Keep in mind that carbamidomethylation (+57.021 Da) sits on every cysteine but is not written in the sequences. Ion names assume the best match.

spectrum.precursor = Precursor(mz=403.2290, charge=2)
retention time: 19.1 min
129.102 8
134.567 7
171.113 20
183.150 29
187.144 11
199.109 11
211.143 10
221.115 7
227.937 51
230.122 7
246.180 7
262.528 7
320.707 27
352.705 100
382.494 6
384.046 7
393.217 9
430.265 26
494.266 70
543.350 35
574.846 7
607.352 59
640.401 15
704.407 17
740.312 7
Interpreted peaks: 246.180 y(2), 393.217 y(3), 494.266 y(4), 607.352 y(5), 704.407 y(6), 352.705 y(6)^2, 199.109 b(2), 129.102 y(1)-18, 430.265 y(4)-64, 543.350 y(5)-64, 640.401 y(6)-64, 320.707 y(6)-64^2, 171.113 a(2), 183.150 PI-28 internal, 211.143 PI internal
Peptide call: TPITM[Oxidation]VK
Est. probability: 99%
Modified residues: oxidation on M5
Chemical formula: C35H64N8O11S
Monoisotopic mass: 804.4415 Da
Share of listed intensity explained: 79%
Bonds covered: 5 of 6
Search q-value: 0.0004
Neutral mass: 804.443 Da
Order not shown by the fragments: V6-K7

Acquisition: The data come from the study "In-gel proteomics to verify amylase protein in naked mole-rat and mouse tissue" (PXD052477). The study covers Mus musculus and Heterocephalus glaber. Experimental condition: extract: in-gel tryptic digest. Peptides were produced with trypsin as the protease. Spectra were recorded on Orbitrap Exploris 480 using HCD fragmentation.